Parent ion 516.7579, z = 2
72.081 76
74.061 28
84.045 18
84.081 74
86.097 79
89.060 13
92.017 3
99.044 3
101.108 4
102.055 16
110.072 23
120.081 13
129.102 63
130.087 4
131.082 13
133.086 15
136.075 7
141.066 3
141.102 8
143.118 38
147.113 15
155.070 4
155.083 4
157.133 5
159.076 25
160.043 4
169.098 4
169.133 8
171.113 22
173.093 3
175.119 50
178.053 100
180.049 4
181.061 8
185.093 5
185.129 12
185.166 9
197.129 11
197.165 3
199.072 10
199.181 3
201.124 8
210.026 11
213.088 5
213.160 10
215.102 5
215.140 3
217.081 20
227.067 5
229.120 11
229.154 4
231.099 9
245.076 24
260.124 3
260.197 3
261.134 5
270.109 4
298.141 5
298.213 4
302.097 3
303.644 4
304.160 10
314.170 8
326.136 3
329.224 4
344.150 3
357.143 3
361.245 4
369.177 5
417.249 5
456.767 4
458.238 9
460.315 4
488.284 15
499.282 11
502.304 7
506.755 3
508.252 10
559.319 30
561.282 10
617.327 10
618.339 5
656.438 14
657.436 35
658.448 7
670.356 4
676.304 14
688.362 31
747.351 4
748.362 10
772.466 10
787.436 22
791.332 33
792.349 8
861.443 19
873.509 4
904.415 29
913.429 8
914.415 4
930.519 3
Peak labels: 175.119 -> y1; 561.282 -> y4; 676.304 -> y5; 791.332 -> y6; 904.415 -> y7; 101.108 -> a1; 84.045 -> imm(E-H2O); 84.081 -> imm(K-NH3); 86.097 -> imm(L/I); 102.055 -> imm(E)
Best hit: KLDDEWAR
Match probability: 90%
Other contenders: EDVEAALER at M+1, 5%
The fragments do not clearly separate these candidates.
Formula: C45H69N13O15 | Calculated monoisotopic mass: 1031.5036 Da | Mass error: -2.3 ppm | Matched intensity: 24% | Bond coverage: 5 of 7 | Protein's organism: Amycolatopsis mediterranei | Measured neutral mass: 1031.501 Da | Stretches of unproven order: E5-A7
Probably co-isolated: TGTDPVVTLK [z=2] - 147.113 -> y1; 159.076 -> b2; 260.124 -> b3; 260.197 -> y2; 361.245 -> y3; 460.315 -> y4; 656.438 -> y6

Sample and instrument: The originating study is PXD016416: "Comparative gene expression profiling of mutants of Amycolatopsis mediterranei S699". The sample was prepared from Amycolatopsis mediterranei S699. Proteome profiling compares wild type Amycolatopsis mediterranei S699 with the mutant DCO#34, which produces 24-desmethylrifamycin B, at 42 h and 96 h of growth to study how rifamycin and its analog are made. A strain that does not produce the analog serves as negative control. Proteins were subjected to digestion with trypsin. Analysis was carried out on Q Exactive.